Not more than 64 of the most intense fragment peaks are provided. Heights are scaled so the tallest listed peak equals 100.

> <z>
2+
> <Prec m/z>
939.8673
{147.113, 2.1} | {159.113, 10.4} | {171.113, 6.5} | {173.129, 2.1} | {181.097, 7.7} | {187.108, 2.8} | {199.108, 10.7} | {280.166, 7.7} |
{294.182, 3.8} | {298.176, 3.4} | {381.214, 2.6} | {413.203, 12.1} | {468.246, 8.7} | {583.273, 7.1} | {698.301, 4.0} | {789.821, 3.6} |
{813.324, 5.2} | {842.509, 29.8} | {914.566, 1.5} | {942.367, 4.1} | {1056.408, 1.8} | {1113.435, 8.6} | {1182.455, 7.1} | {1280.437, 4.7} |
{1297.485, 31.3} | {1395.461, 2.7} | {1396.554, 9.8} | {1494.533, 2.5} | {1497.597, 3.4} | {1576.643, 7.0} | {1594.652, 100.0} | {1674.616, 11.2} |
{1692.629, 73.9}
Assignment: SVPTVDS[Phospho]GNEDDDSSFK (secure, 99%)
Modifications: phosphorylation on S7
Formula: C73H112N19O37P
Theoretical neutral mass: 1877.7204 Da
Precursor error: -0.2 ppm
Intensity explained: 89%
Backbone bonds with an ion: 14 of 16
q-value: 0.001
Source protein: Eukaryotic translation initiation factor 5B (Eif5b, Q05D44)
Location: 209-225
Measured neutral mass: 1877.720 Da
Assignments: {"147.113": "y1", "159.113": "a2", "171.113": "int(PT-CO)", "181.097": "int(PT-H2O)", "187.108": "b2", "199.108": "int(PT)", "280.166": "int(VPT-H2O)", "294.182": "y2", "298.176": "int(VPT)", "381.214": "y3", "413.203": "int(PTVD)", "468.246": "y4", "583.273": "y5", "698.301": "y6", "813.324": "y7", "942.367": "y8", "1056.408": "y9", "1113.435": "y10", "1182.455": "y11-H3PO4", "1280.437": "y11", "1297.485": "y12-H3PO4", "1395.461": "y12", "1396.554": "y13-H3PO4", "1494.533": "y13", "1497.597": "y14-H3PO4", "1594.652": "y15-H3PO4", "1674.616": "y15-H2O", "1692.629": "y15"}

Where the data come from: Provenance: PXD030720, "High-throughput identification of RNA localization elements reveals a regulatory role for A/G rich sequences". The sample originates from Mus musculus. Sample details: material: RNA pull-down eluate from differentiated neuronal cell lysate; extract: desthiobiotinylated RNA affinity purification. Proteins were digested with trypsin. Note that the instrument was Q Exactive HF. Fragment peaks have been charge-reduced to 1+ wherever their charge could be determined.